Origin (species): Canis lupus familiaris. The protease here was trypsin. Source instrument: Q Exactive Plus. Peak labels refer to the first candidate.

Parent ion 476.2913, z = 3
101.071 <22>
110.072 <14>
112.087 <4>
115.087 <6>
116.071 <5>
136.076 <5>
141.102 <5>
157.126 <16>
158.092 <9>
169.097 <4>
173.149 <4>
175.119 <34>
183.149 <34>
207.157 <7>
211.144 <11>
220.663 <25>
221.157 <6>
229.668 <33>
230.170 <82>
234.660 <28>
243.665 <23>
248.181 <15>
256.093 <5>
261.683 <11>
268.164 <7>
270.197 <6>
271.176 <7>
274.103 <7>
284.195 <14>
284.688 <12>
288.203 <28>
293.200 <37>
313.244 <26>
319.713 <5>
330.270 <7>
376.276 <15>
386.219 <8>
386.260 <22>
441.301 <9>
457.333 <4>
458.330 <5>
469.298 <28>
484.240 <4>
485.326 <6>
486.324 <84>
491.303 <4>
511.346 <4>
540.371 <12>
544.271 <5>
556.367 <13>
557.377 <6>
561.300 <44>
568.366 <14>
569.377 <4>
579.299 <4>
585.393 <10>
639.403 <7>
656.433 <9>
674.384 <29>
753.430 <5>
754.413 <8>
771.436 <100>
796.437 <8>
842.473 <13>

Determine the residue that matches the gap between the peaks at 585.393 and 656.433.
The gap equals 71.040 and corresponds to alanine (A), which has a residue mass of 71.037.

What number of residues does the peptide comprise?
Residues: 11.

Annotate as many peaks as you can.
| m/z | ion |
|---|---|
| 175.119 | y(1) |
| 288.203 | y(2) |
| 561.300 | y(5) |
| 674.384 | y(6) |
| 771.436 | y(7) |
| 386.219 | y(7)^2+ |
| 842.473 | y(8) |
| 486.324 | b(2) |
| 243.665 | b(2)^2+ |
| 585.393 | b(3) |
| 293.200 | b(3)^2+ |
| 656.433 | b(4) |
| 158.092 | y(1)-NH3 |
| 271.176 | y(2)-NH3 |
| 544.271 | y(5)-NH3 |
| 753.430 | y(7)-H2O |
| 754.413 | y(7)-NH3 |
| 469.298 | b(2)-NH3 |
| 234.660 | b(2)-H2O^2+ |
| 568.366 | b(3)-NH3 |
| 284.195 | b(3)-H2O^2+ |
| 284.688 | b(3)-NH3^2+ |
| 639.403 | b(4)-NH3 |
| 319.713 | b(4)-H2O^2+ |
| 101.071 | a(1) |
| 458.330 | a(2) |
| 141.102 | int(AP-CO) |
| 169.097 | int(AP) |
| 183.149 | int(PL-CO) |
| 211.144 | int(PL) |
| 256.093 | int(GSE-H2O) |
| 268.164 | int(VAP) |
| 274.103 | int(GSE) |
| 457.333 | int(K(+229.16)V) |
| 484.240 | int(PLGSE) |
| 112.087 | R-NH3 immonium |
| 230.170 | intact tag |

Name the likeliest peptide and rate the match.
QK(+229.16)VAPLGSELR - 0.99

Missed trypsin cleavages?
The missed-cleavage count is 1, with no cut after K2.

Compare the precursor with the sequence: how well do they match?
+1.0 ppm, based on a calculated m/z of 476.2908.